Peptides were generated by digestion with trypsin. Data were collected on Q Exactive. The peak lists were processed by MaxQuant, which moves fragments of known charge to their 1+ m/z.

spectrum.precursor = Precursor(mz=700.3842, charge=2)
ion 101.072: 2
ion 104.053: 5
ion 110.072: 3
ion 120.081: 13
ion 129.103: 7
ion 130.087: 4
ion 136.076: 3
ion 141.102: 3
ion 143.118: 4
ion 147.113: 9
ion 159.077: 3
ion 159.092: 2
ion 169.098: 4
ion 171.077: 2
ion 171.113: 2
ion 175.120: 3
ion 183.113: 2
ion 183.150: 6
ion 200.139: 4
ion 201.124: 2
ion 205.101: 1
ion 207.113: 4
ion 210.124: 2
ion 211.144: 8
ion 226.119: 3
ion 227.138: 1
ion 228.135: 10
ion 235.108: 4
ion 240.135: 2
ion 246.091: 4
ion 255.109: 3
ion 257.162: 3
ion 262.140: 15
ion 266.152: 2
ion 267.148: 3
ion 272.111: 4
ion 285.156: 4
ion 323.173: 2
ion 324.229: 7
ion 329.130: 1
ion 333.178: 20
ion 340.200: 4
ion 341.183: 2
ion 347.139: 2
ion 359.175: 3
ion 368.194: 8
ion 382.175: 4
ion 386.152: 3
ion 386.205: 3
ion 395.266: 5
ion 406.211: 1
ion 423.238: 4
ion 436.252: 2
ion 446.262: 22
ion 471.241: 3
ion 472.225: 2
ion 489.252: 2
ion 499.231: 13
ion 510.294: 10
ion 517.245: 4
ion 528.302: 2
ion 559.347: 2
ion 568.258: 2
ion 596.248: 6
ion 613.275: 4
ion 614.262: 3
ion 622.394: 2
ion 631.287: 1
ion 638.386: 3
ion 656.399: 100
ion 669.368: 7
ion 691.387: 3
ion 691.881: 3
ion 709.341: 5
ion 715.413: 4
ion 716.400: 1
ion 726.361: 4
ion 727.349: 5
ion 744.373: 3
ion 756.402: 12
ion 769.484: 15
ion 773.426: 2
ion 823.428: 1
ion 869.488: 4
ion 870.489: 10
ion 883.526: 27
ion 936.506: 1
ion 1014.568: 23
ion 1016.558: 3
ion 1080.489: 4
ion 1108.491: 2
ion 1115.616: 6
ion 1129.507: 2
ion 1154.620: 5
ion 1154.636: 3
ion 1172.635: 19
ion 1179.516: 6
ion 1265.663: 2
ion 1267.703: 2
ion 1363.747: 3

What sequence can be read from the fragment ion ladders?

Precursor neutral mass is 1398.754 Da (m/z 700.3842, charge state 2+).

y ladder as read from the C-terminus, with water plus a proton (19.018) as the base:
y1 147.113: +128.095 = K
y2 262.140: +115.027 = D
y3 333.178: +71.038 = A
y4 446.262: +113.084 = L/I
y5 559.347: +113.085 = L/I
y6 656.399: +97.052 = P
y7 769.484: +113.085 = L/I
y8 883.526: +114.042 = N
y9 1014.568: +131.042 = M
y10 1115.616: +101.048 = T
y11 1172.635: +57.019 = G
Spacing between the final y ion and MH+: 227.13 = a gap that fits A + R, or L/I + N, or Q + V (order open)

In the b series, reading runs from the N-terminus and begins at a proton (1.007):
b? 228.135: +227.128 = a gap that fits A + R, or L/I + N, or Q + V (order open)
b? 285.156: +57.021 = G
b? 386.205: +101.049 = T
b? 517.245: +131.040 = M
b? 631.287: +114.042 = N
b? 744.373: +113.086 = L/I

The steps fix <gap 227.128>GTMNLPLLADK, where a mass stands for residues that they leave open. Any L could be I.

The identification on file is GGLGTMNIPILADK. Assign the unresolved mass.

227.128 Da is GGL, whose residues add up to 227.127.
Total: 1398.754 Da calculated, 1398.754 Da from the precursor.

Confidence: confident, 99%
Ion assignments: 104.053 immonium M, 129.103 y1-H2O+, 130.087 y1-NH3+, 143.118 internal-GL-CO, 147.113 y1+, 159.077 internal-GT, 171.113 internal-GL, 183.150 internal-IP-CO, 200.139 a3+, 210.124 b3-H2O+, 211.144 internal-IP, 228.135 b3+, 246.091 internal-MN, 257.162 a4+, 262.140 y2+, 267.148 b4-H2O+, 285.156 b4+, 324.229 internal-IPI, 329.130 internal-TMN-H2O, 333.178 y3+, 347.139 internal-TMN, 359.175 internal-MNI, 368.194 b5-H2O+, 386.205 b5+, 395.266 internal-PILA, 446.262 y4+, 489.252 a6+, 499.231 b6-H2O+, 510.294 internal-PILAD, 517.245 b6+, 559.347 y5+, 613.275 b7-H2O+, 614.262 b7-NH3+, 631.287 b7+, 638.386 y6-H2O+, 656.399 y6+, 691.387 prec-H2O++, 726.361 b8-H2O+, 727.349 b8-NH3+, 744.373 b8+, 769.484 y7+, 883.526 y8+, 936.506 b10-H2O+, 1014.568 y9+, 1115.616 y10+, 1154.620 y11-H2O+, 1172.635 y11+, 1267.703 y12-H2O+